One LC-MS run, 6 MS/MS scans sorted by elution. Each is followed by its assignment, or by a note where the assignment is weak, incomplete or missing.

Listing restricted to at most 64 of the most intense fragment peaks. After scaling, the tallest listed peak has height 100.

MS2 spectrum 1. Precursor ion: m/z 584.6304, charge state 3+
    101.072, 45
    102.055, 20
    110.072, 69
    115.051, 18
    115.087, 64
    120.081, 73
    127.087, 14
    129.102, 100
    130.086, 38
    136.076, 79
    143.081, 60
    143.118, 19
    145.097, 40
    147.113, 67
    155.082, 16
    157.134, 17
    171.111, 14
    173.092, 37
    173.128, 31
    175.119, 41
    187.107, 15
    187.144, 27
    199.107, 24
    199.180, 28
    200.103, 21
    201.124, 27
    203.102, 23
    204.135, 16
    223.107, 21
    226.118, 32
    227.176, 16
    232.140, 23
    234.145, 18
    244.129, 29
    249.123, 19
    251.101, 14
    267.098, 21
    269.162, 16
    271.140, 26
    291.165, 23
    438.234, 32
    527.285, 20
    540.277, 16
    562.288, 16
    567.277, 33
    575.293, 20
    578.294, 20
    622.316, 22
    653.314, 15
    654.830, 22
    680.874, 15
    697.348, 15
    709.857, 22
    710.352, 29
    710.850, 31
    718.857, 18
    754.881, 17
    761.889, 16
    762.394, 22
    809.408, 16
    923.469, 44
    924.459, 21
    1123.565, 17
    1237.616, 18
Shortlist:
* AATAQANSLNK(+114.04)EFGSK as its M+1 isotope (almost certain)
Matched intensity: 49%
Bond coverage: 12 of 15
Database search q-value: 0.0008
Peaks accounted for: 101.072 is Imm-Q | 102.055 is Imm-E | 115.087 is a2 | 120.081 is Imm-F | 129.102 is y1-H2O | 130.086 is y1-NH3 | 143.081 is b2 | 147.113 is y1 | 226.118 is b3-H2O | 234.145 is y2 | 244.129 is b3 | 271.140 is int(AQA) | 291.165 is y3 | 438.234 is y4 | 562.288 is y9^2 | 567.277 is y5 | 578.294 is precursor-H2O^3 | 654.830 is y11^2 | 709.857 is y12-H2O^2 | 710.352 is y12-NH3^2 | 710.850 is y12-NH3^2+i | 718.857 is y12^2 | 809.408 is y6 | 924.459 is b10-H2O | 1123.565 is y9 | 1237.616 is y10

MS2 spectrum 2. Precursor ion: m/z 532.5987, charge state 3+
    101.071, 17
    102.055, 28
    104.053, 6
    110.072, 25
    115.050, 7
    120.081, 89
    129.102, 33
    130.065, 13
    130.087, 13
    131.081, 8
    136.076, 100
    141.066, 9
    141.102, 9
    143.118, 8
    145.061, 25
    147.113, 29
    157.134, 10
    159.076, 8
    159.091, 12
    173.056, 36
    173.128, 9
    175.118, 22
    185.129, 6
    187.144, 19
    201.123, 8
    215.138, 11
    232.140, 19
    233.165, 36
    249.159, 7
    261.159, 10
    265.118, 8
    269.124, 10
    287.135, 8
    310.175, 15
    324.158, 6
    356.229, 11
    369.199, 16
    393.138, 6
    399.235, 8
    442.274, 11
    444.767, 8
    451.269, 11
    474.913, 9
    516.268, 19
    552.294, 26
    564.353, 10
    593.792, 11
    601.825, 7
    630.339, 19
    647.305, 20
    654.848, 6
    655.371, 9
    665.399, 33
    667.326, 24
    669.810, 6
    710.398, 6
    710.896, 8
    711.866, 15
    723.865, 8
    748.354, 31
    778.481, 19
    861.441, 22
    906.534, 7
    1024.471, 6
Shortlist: unassigned

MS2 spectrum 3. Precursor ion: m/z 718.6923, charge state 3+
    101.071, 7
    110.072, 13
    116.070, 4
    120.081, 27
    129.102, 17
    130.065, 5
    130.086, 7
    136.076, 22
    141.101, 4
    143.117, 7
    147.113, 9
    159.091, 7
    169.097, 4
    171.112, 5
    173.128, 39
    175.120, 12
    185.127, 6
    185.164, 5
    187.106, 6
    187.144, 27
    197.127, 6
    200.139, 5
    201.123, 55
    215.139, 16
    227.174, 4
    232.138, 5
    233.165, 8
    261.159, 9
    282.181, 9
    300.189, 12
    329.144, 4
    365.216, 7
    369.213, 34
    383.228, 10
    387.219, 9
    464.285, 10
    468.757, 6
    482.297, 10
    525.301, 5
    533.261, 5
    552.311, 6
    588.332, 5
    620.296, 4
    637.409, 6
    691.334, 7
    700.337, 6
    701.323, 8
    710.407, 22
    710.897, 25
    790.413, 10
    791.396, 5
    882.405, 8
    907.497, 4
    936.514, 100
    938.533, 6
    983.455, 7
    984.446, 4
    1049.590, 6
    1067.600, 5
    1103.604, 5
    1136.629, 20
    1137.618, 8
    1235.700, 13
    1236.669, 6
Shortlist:
* TTGLGAGK(+114.04)AADLTYWESAAR as its M+1 isotope (about even)
Peaks accounted for: 136.076 is Imm-Y | 159.091 is Imm-W | 175.120 is y1 | 533.261 is y5 | 701.323 is y6-H2O | 882.405 is y7 | 983.455 is y8

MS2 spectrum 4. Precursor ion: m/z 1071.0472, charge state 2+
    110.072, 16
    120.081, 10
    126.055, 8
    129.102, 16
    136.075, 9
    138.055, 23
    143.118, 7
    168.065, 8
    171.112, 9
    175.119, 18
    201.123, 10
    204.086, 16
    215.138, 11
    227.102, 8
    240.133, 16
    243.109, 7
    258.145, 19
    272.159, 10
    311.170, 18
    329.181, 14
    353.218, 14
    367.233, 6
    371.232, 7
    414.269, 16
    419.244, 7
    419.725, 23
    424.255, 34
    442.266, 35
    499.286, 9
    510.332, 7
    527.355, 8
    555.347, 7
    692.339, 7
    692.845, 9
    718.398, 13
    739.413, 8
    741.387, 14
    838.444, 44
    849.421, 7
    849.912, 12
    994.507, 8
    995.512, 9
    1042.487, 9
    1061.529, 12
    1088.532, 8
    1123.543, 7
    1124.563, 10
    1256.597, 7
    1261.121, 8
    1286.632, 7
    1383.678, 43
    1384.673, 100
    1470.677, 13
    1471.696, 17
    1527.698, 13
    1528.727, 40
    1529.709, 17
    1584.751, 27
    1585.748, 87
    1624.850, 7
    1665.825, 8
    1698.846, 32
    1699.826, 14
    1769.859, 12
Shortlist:
* GISLALGGSPYEFEGK(+114.04)MLR as its M+2 isotope (almost certain)
Matched intensity: 56%
Bond coverage: 14 of 18
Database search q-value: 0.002
Peaks accounted for: 120.081 is Imm-F | 136.075 is Imm-Y | 143.118 is a2 | 171.112 is b2 | 175.119 is y1 | 240.133 is b3-H2O | 258.145 is b3 | 272.159 is int(SLA) | 353.218 is b4-H2O | 371.232 is b4 | 414.269 is a5 | 419.244 is y3 | 424.255 is b5-H2O | 442.266 is b5 | 527.355 is a6 | 555.347 is b6 | 692.339 is y10^2 | 692.845 is y10^2+i | 718.398 is y5 | 849.421 is y14^2 | 994.507 is y7 | 995.512 is y7+i | 1061.529 is precursor-NH3^2 | 1123.543 is y8 | 1286.632 is y9 | 1383.678 is y10 | 1384.673 is y10+i | 1470.677 is y11 | 1527.698 is y12 | 1584.751 is y13 | 1585.748 is y13+i

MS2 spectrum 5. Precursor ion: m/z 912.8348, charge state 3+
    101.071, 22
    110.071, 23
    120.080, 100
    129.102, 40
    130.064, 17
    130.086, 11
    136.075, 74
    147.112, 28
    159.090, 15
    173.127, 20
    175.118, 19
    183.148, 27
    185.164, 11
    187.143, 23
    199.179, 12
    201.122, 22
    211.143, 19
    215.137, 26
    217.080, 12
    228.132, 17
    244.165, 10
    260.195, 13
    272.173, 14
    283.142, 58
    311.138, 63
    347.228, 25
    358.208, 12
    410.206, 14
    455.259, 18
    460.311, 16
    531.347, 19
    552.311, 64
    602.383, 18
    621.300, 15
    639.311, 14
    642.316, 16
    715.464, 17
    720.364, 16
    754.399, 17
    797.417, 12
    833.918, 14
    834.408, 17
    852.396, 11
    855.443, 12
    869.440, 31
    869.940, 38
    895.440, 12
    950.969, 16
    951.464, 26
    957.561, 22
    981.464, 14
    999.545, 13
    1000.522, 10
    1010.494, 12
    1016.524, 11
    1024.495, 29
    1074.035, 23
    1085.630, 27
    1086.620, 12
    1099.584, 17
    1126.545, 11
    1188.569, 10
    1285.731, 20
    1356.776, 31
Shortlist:
* FYVQTVGDQK(+114.04)VASIQNQLAALSLK as its M+1 isotope (almost certain)
Matched intensity: 51%
Bond coverage: 15 of 23
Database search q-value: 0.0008
Peaks accounted for: 101.071 is Imm-Q | 120.080 is Imm-F | 129.102 is y1-H2O | 130.086 is y1-NH3 | 136.075 is Imm-Y | 147.112 is y1 | 173.127 is int(TV-CO) | 201.122 is int(TV) | 228.132 is int(VQ) | 260.195 is y2 | 283.142 is a2 | 311.138 is b2 | 347.228 is y3 | 410.206 is b3 | 460.311 is y4 | 531.347 is y5 | 602.383 is y6 | 621.300 is b5-H2O | 639.311 is b5 | 715.464 is y7 | 720.364 is b6-H2O | 957.561 is y9 | 999.545 is y18^2 | 1085.630 is y10 | 1285.731 is y12 | 1356.776 is y13

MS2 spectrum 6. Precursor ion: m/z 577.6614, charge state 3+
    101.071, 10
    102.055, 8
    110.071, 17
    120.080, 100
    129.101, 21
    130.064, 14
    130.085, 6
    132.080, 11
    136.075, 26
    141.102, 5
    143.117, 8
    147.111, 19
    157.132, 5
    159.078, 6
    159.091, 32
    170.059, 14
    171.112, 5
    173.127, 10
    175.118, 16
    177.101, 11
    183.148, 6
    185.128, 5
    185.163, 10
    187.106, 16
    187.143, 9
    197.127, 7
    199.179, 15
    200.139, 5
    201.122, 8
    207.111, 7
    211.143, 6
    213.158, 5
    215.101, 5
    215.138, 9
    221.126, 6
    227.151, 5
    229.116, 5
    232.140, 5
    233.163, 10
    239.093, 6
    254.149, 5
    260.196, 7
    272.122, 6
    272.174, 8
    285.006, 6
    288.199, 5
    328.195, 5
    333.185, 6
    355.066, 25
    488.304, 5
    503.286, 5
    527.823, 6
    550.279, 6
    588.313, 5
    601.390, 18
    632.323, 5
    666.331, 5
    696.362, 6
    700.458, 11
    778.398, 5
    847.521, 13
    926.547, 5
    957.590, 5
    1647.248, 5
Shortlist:
* WPAK(+114.04)SAQFVLDLLK as its M+1 isotope (almost certain)
Matched intensity: 38%
Bond coverage: 7 of 13
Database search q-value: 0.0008
Peaks accounted for: 101.071 is Imm-Q | 120.080 is Imm-F | 129.101 is y1-H2O | 130.085 is y1-NH3 | 147.111 is y1 | 159.091 is Imm-W | 187.143 is y3^2 | 260.196 is y2 | 488.304 is y4 | 601.390 is y5 | 666.331 is b5-H2O | 700.458 is y6 | 847.521 is y7

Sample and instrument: Taxon: Arabidopsis thaliana. Recorded for this sample: material: seedling; treatment: dexamethasone (DEX); dose: 10 uM; time: 6 h; medium: Murashige and Skoog medium; extract: ubiquitin remnant (K-ε-GG) peptide immunoprecipitation. Peptides were produced with trypsin as the protease. Instrument used: Q Exactive Plus. Fragmentation used: HCD.